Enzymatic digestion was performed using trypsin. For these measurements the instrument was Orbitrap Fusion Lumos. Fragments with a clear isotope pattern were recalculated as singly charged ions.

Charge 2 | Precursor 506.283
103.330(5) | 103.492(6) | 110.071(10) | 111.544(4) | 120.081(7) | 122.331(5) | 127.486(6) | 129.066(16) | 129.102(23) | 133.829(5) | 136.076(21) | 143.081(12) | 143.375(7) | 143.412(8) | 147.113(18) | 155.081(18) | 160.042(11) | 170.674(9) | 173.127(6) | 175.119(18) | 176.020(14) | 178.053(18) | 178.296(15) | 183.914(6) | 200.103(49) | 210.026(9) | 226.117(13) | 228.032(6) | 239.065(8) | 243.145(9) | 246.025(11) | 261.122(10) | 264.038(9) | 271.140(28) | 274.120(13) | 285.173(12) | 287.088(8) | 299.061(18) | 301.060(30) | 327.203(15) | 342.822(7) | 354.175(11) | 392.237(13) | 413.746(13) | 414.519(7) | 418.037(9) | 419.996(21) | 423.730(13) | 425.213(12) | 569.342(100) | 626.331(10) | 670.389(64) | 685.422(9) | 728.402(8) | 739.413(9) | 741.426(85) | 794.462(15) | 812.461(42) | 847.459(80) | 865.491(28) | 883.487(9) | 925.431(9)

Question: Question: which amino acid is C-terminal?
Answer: R = arginine.

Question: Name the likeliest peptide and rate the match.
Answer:
* GAAAATPSLPR (99%)

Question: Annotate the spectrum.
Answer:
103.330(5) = ? | 103.492(6) = ? | 110.071(10) = ? | 111.544(4) = ? | 120.081(7) = ? | 122.331(5) = ? | 127.486(6) = ? | 129.066(16) = b2+ | 129.102(23) = ? | 133.829(5) = ? | 136.076(21) = ? | 143.081(12) = int(AA) | 143.375(7) = ? | 143.412(8) = ? | 147.113(18) = ? | 155.081(18) = ? | 160.042(11) = ? | 170.674(9) = ? | 173.127(6) = ? | 175.119(18) = y1+ | 176.020(14) = ? | 178.053(18) = ? | 178.296(15) = ? | 183.914(6) = ? | 200.103(49) = b3+ | 210.026(9) = ? | 226.117(13) = ? | 228.032(6) = ? | 239.065(8) = ? | 243.145(9) = a4+ | 246.025(11) = ? | 261.122(10) = ? | 264.038(9) = ? | 271.140(28) = b4+ | 274.120(13) = ? | 285.173(12) = y5++ | 287.088(8) = ? | 299.061(18) = ? | 301.060(30) = ? | 327.203(15) = ? | 342.822(7) = ? | 354.175(11) = ? | 392.237(13) = ? | 413.746(13) = ? | 414.519(7) = ? | 418.037(9) = ? | 419.996(21) = ? | 423.730(13) = ? | 425.213(12) = b6-H2O+ | 569.342(100) = y5+ | 626.331(10) = ? | 670.389(64) = y6+ | 685.422(9) = ? | 728.402(8) = ? | 739.413(9) = ? | 741.426(85) = y7+ | 794.462(15) = y8-H2O+ | 812.461(42) = y8+ | 847.459(80) = ? | 865.491(28) = y9-H2O+ | 883.487(9) = y9+ | 925.431(9) = ?

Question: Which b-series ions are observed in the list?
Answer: b2, b3 and b4.

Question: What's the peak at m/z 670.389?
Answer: What appears at m/z 670.389 is y6+, namely the last 6 residues (TPSLPR), charge 1+.

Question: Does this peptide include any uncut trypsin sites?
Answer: It has none.